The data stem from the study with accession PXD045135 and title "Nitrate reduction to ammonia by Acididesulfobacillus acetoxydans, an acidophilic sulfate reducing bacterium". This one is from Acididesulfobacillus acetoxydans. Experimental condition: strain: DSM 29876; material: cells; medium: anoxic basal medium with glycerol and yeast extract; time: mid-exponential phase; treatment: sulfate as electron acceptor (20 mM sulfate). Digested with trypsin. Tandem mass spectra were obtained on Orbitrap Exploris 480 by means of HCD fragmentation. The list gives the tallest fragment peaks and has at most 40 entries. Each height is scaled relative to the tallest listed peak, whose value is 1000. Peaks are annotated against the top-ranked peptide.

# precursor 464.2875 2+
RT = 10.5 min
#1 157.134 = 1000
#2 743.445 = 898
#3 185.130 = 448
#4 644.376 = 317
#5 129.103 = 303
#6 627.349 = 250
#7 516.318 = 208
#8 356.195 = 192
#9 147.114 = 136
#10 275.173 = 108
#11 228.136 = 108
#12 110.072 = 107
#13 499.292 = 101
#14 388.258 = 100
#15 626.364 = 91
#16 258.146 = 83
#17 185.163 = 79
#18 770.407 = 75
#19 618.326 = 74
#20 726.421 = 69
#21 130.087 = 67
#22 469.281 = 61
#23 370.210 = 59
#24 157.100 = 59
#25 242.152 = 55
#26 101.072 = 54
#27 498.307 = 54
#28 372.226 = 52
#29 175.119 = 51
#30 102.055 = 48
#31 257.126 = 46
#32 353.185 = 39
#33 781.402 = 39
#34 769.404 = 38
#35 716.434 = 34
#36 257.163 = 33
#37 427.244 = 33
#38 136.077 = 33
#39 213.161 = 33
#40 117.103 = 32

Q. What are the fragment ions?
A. y1 +K = 147.11, y2 +Q = 275.17, y3 +I = 388.26, y4 +Q = 516.32, y5 +Q = 644.38, y6 +V = 743.45, y6^2+ = 372.23, b2 +AI = 185.13, y1-H2O = 129.10, y1-NH3 = 130.09, y2-H2O = 257.16, y2-NH3 = 258.15, y4-H2O = 498.31, y4-NH3 = 499.29, y5-NH3 = 627.35, y6-NH3 = 726.42, a2 = 157.13, internal IV = 213.16, internal VQ = 228.14, internal QI = 242.15, internal QQ = 257.13, internal VQQ = 356.20, internal QQI = 370.21, internal IVQQ = 469.28, imm(Q) = 101.07

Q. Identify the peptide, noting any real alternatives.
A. AIVQQIQK (99%)

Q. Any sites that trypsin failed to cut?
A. No missed cleavages.

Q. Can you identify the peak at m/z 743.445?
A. What appears at m/z 743.445 is y6, namely the last 6 residues (VQQIQK), charge 1+.